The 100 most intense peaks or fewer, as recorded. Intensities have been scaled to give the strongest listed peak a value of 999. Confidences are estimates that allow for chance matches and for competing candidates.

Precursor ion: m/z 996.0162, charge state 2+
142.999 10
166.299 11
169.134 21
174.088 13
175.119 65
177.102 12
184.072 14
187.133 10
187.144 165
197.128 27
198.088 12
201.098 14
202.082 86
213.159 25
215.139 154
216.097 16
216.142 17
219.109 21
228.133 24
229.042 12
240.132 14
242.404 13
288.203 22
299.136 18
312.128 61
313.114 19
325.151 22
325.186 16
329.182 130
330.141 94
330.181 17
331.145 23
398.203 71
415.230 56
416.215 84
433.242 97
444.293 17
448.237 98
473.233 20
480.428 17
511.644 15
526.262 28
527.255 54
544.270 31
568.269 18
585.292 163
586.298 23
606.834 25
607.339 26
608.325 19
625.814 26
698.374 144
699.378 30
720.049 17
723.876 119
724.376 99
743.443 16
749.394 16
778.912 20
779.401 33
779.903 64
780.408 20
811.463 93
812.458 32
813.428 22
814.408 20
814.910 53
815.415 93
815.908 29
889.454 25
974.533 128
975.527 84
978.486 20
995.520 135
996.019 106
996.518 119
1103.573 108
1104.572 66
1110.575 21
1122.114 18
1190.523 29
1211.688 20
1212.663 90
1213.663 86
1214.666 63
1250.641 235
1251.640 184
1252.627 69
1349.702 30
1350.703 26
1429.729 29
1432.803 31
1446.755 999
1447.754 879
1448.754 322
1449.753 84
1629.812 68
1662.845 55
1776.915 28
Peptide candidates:
1) TLNSQPVFEYILHC(+57.02)LR as its M+1 isotope (high)
PTMs: carbamidomethylation on C14
Explained intensity: 78%
Bonds covered: 14 of 15
Measured neutral mass: 1990.018 Da (M+1 peak)
Stretches of unproven order: T1-L2
Peak annotations: 175.12 (y1), 288.20 (y2), 448.24 (y3), 585.29 (y4), 698.37 (y5), 811.46 (y6), 974.53 (y7), 1103.57 (y8), 1250.64 (y9), 625.81 (y9++), 1349.70 (y10), 1446.76 (y11), 723.88 (y11++), 215.14 (b2), 329.18 (b3), 416.22 (b4), 544.27 (b5), 568.27 (y4-NH3), 1429.73 (y11-NH3), 778.91 (y12-H2O++), 779.40 (y12-NH3++), 197.13 (b2-H2O), 398.20 (b4-H2O), 526.26 (b5-H2O), 527.26 (b5-NH3), 187.14 (a2), 995.52 (p++), 174.09 (internal NS-CO), 184.07 (internal NS-H2O), 198.09 (internal SQ-H2O), 202.08 (internal NS), 216.10 (internal SQ), 228.13 (internal LN), 312.13 (internal NSQ-H2O), 325.19 (internal QPV), 330.14 (internal NSQ), 216.14 (b2 iso1), 331.15 (internal NSQ iso1), 586.30 (y4 iso1), 699.38 (y5 iso1), 724.38 (y11++ iso1), 779.90 (y12-NH3++ iso1), 780.41 (y12-NH3++ iso2), 996.02 (p++ iso1), 996.52 (p++ iso2), 1104.57 (y8 iso1), 1251.64 (y9 iso1), 1350.70 (y10 iso1), 1447.75 (y11 iso1), 1448.75 (y11 iso2), 1449.75 (y11 iso3)

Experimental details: The sample analysed here came from Homo sapiens. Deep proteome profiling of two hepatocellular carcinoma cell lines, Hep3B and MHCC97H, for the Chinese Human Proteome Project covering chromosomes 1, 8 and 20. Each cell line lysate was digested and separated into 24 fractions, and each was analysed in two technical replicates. Spectra were acquired by HCD fragmentation.